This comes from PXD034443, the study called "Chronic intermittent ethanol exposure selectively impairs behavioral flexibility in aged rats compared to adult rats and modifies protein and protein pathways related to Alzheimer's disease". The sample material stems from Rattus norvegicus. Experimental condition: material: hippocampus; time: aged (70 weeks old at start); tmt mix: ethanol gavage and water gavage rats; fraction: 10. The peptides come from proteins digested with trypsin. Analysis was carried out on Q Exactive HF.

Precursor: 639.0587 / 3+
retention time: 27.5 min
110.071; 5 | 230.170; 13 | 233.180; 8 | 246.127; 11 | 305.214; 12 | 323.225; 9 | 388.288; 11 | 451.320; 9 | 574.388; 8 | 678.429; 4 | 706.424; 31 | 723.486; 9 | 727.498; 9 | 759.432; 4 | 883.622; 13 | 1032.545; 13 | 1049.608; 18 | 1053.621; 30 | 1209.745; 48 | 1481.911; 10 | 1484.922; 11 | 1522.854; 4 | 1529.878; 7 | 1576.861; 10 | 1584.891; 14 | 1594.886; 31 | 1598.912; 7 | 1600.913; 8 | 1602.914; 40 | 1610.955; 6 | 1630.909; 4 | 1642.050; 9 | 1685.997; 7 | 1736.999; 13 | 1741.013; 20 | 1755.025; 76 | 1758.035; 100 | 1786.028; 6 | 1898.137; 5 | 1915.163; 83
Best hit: C(cam)IK(tmtpro)PNDK(tmtpro)K(tmtpro) 95%
Mods: carbamidomethylation on C1, a TMTpro tag on K3, a TMTpro tag on K7 and a TMTpro tag on K8
Intensity explained: 32%
Backbone bonds with an ion: 4 of 7
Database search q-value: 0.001
Peaks accounted for: 246.127 a2+; 305.214 tag ion; 451.320 y1+; 678.429 a3+; 706.424 b3+; 883.622 y2+; 1032.545 b6+; 1209.745 y5+; 1642.050 y6+; 1915.163 precursor+